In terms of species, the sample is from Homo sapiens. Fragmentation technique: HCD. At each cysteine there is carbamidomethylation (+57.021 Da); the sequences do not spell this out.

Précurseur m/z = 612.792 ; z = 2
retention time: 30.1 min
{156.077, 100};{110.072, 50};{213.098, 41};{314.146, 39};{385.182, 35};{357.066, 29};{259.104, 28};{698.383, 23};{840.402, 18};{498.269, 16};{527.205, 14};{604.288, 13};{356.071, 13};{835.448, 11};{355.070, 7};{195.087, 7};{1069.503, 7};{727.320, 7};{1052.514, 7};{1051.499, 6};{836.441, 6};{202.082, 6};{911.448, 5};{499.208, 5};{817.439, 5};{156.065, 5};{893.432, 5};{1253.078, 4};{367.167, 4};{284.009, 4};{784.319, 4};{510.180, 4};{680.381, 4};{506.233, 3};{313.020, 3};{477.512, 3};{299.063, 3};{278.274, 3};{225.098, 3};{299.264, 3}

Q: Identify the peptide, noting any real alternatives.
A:
- SNGMHSLIATGH (confidence 99%)

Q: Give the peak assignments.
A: 156.077 = y1; 110.072 = imm(H); 213.098 = y2; 314.146 = y3; 385.182 = y4; 259.104 = b3; 698.383 = y7; 840.402 = b8; 498.269 = y5; 527.205 = b5; 604.288 = p-17^2; 835.448 = y8; 195.087 = y2-18; 1069.503 = b11; 727.320 = b7; 1051.499 = b11-18; 202.082 = b2; 911.448 = b9; 499.208 = a5; 817.439 = y8-18; 893.432 = b9-18; 367.167 = y4-18; 510.180 = b5-17; 680.381 = y7-18; 225.098 = HS internal